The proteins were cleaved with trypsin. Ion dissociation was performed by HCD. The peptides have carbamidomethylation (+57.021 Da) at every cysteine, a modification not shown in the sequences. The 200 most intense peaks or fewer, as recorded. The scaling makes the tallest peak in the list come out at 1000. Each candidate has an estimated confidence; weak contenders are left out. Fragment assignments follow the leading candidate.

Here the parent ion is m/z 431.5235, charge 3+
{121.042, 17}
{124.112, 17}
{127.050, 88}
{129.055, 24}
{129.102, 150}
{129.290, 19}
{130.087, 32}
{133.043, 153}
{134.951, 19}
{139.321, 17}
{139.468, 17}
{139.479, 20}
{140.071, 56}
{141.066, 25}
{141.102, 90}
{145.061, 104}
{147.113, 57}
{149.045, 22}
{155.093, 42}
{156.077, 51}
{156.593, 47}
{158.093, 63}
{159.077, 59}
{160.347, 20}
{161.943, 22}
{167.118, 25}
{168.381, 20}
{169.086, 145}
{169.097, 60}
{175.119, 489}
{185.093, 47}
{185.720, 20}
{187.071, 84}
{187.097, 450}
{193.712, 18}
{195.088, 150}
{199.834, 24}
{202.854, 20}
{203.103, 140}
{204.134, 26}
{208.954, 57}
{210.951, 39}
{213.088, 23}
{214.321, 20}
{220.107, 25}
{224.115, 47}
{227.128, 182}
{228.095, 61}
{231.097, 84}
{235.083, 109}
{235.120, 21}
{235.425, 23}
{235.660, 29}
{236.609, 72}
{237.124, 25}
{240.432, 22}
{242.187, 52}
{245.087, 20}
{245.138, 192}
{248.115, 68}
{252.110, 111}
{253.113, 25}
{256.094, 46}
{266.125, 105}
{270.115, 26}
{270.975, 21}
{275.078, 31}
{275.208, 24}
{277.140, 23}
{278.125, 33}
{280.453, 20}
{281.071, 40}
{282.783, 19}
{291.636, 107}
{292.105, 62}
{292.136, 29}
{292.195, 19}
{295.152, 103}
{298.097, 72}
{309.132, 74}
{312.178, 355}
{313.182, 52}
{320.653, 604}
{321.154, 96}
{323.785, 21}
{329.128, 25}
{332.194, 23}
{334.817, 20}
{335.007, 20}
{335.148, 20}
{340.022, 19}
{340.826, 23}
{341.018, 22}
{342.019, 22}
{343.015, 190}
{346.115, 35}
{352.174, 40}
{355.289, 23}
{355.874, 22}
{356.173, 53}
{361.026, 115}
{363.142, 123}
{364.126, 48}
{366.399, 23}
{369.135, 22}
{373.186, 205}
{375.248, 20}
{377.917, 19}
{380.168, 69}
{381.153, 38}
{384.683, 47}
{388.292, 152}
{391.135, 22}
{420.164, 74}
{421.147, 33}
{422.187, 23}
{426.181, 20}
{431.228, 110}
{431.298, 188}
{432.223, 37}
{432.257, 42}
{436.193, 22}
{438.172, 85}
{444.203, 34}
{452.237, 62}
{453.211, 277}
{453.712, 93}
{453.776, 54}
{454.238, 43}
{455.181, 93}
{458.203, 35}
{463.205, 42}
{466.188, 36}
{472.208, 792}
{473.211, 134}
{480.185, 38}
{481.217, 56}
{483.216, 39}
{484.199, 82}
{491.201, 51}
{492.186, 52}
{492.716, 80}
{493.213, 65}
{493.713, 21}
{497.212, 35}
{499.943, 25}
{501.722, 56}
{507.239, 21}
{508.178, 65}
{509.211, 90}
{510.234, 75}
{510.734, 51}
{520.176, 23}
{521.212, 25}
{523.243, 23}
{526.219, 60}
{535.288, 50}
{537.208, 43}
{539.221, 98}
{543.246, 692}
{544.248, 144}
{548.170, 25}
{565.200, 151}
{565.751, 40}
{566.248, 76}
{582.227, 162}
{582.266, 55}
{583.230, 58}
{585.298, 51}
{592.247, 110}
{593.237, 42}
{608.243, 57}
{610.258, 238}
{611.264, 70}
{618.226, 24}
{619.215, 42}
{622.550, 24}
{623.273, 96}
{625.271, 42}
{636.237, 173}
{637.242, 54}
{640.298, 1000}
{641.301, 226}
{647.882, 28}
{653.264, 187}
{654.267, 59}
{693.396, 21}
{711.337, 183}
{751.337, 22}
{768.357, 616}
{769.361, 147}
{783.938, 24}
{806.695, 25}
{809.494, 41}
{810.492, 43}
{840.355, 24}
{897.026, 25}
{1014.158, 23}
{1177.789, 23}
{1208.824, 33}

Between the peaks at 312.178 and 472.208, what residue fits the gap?
The peaks are 160.030 apart, matching cysteine (C) with carbamidomethylation with residue mass 160.031.

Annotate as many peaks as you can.
640.298 (y5) | 472.208 (y3) | 543.246 (y4) | 768.357 (y7) | 320.653 (y5 2+) | 175.119 (y1) | 312.178 (y2) | 453.211 (y8 2+) | 641.301 (y5 isotope) | 653.264 (b6) | 711.337 (y6) | 636.237 (b6-NH3) | 582.227 (b5) | 133.043 (imm. C(cam)) | 565.200 (b5-NH3) | 195.088 (internal HG) | 769.361 (y7 isotope) | 544.248 (y4 isotope) | 473.211 (y3 isotope) | 363.142 (internal ENH-H2O) | 252.110 (internal NH) | 266.125 (internal HGA) | 145.061 (b1) | 295.152 (y2-NH3) | 623.273 (y5-NH3) | 321.154 (y5 2+ isotope) | 455.181 (y3-NH3) | 453.712 (y8 2+ isotope) | 141.102 (internal AP-CO) | 438.172 (internal ENHG) | 510.234 (y9 2+) | 309.132 (internal NHG) | 298.097 (internal CH) | 236.609 (y3 2+) | 380.168 (internal NHGA) | 508.178 (b4-NH3) | 158.093 (y1-NH3) | 228.095 (y3-NH3 2+) | 169.097 (internal AP) | 526.219 (y4-NH3) | 654.267 (b6 isotope) | 583.230 (b5 isotope) | 501.722 (y9-NH3 2+) | 637.242 (b6-NH3 isotope) | 356.173 (y6 2+) | 313.182 (y2 isotope) | 491.201 (b9 2+) | 510.734 (y9 2+ isotope) | 156.593 (y2 2+) | 224.115 (internal NH-CO) | 384.683 (y7 2+) | 256.094 (b2-H2O) | 625.271 (a6) | 565.751 (y10-H2O 2+) | 381.153 (internal ENH) | 466.188 (internal PACH) | 329.128 (internal PAC) | 253.113 (internal NH isotope) | 751.337 (y7-NH3) | 369.135 (internal ACH)

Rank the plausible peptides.
[Carbamyl]-TENHGAPACHR - 0.99

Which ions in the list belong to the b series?
b1, b5, b6 and b9.

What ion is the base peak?
Ion: y5. m/z: 640.298. Corresponds to the last 5 residues (PACHR), charge 1+.

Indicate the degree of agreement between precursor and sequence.
The theoretical value, m/z 431.5231, yields a relative error of +0.8 ppm.

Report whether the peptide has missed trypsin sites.
No, none.